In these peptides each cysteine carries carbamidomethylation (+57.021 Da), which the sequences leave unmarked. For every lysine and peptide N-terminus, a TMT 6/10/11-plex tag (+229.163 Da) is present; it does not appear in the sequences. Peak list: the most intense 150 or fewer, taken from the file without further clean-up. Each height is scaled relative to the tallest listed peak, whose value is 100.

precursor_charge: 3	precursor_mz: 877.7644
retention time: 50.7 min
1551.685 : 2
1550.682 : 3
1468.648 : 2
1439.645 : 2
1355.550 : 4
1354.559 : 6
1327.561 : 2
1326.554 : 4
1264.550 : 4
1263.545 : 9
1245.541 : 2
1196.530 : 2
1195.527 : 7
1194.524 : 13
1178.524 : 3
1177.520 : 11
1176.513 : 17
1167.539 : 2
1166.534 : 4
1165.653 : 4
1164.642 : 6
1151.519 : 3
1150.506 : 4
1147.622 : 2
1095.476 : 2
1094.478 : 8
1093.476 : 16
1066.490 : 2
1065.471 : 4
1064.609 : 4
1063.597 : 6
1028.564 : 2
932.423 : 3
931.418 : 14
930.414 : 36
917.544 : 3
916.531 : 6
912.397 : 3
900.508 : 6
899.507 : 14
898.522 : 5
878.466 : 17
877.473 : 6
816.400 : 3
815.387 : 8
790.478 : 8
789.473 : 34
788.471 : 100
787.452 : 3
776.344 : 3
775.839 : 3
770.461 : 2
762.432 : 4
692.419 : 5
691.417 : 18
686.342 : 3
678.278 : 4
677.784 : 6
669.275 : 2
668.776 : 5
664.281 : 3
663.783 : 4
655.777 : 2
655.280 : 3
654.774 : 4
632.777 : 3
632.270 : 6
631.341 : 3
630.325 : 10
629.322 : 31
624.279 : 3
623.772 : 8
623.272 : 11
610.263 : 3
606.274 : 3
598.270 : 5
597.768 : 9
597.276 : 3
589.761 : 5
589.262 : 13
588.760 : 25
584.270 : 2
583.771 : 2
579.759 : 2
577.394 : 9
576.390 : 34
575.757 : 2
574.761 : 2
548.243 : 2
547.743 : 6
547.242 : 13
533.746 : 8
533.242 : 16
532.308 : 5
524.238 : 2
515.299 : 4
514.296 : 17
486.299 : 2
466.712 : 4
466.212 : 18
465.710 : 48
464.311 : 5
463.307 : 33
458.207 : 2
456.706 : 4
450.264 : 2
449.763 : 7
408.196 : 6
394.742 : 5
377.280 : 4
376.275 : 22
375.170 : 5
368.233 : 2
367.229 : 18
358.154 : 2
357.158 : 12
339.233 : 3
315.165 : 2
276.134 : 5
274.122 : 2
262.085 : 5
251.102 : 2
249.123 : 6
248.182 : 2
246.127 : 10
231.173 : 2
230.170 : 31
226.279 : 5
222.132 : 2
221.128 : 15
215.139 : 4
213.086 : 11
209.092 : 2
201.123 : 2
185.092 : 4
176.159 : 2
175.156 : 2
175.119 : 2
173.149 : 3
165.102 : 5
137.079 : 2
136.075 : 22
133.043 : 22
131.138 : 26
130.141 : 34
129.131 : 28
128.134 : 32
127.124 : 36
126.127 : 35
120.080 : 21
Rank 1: HFDGEDYTCITFQPDLSK [0.99]
Monoisotopic mass: 2630.2728 Da | Explained intensity: 85% | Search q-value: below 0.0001 | Protein match: DNA topoisomerase 2-beta (TOP2B, Q02880) | Protein positions: 229-246 | Taxon: Homo sapiens
Fragment assignments: 120.080 Imm-F, 126.127 tag reporter, 127.124 tag reporter, 128.134 tag reporter, 129.131 tag reporter, 130.141 tag reporter, 131.138 tag reporter, 133.043 Imm-C(cam), 136.075 Imm-Y, 137.079 Imm-Y isotope, 185.092 internal PD-CO, 201.123 internal LS, 213.086 internal PD, 215.139 internal IT, 221.128 internal TF-CO, 222.132 internal TF-CO isotope, 230.170 whole tag, 231.173 whole tag isotope, 246.127 internal CI-CO, 249.123 internal TF, 262.085 internal TC, 274.122 internal CI, 276.134 internal FQ, 315.165 b3(2+), 339.233 a1, 357.158 internal TCI-H2O, 367.229 b1, 368.233 b1 isotope, 375.170 internal TCI, 376.275 y1, 377.280 y1 isotope, 394.742 y5(2+), 408.196 b5(2+), 449.763 y6-H2O(2+), 450.264 y6-H2O(2+) isotope, 456.706 b6-H2O(2+), 463.307 y2, 464.311 y2 isotope, 465.710 b6(2+), 466.212 b6(2+) isotope, 466.712 b6(2+) 2nd isotope, 486.299 a2, 514.296 b2, 515.299 b2 isotope, 547.242 b7(2+), 547.743 b7(2+) isotope, 548.243 b7(2+) 2nd isotope, 576.390 y3, 577.394 y3 isotope, 588.760 b8-H2O(2+), 589.262 b8-H2O(2+) isotope, 589.761 b8-H2O(2+) 2nd isotope, 597.768 b8(2+), 598.270 b8(2+) isotope, 629.322 b3, 630.325 b3 isotope, 668.776 b9-H2O(2+), 669.275 b9-H2O(2+) isotope, 677.784 b9(2+), 686.342 b4, 691.417 y4, 692.419 y4 isotope, 770.461 y5-H2O, 775.839 b11-H2O(2+), 776.344 b11-H2O(2+) isotope, 788.471 y5, 789.473 y5 isotope, 790.478 y5 2nd isotope, 815.387 b5, 898.522 y6-H2O, 899.507 y6-NH3, 900.508 y6-NH3 isotope, 912.397 b6-H2O, 916.531 y6, 930.414 b6, 931.418 b6 isotope, 932.423 b6 2nd isotope, 1063.597 y7, 1064.609 y7 isotope, 1093.476 b7, 1094.478 b7 isotope, 1095.476 b7 2nd isotope, 1147.622 y8-NH3, 1164.642 y8, 1165.653 y8 isotope, 1166.534 a8, 1167.539 a8 isotope, 1176.513 b8-H2O, 1177.520 b8-H2O isotope, 1178.524 b8-H2O 2nd isotope, 1194.524 b8, 1195.527 b8 isotope, 1196.530 b8 2nd isotope, 1326.554 a9, 1327.561 a9 isotope, 1354.559 b9, 1550.682 b11-H2O, 1551.685 b11-H2O isotope

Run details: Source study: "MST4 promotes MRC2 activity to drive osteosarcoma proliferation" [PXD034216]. Organism of origin: Homo sapiens. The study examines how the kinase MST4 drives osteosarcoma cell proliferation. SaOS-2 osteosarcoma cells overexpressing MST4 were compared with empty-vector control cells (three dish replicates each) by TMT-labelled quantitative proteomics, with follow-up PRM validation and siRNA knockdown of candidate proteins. Sample details: strain: SaOS-2; material: osteosarcoma cells; tmt mix: MST4 overexpression and empty vector control, three replicates each. Cleavage enzyme: trypsin. Mass spectrometer: Orbitrap Fusion. Fragmentation method: HCD.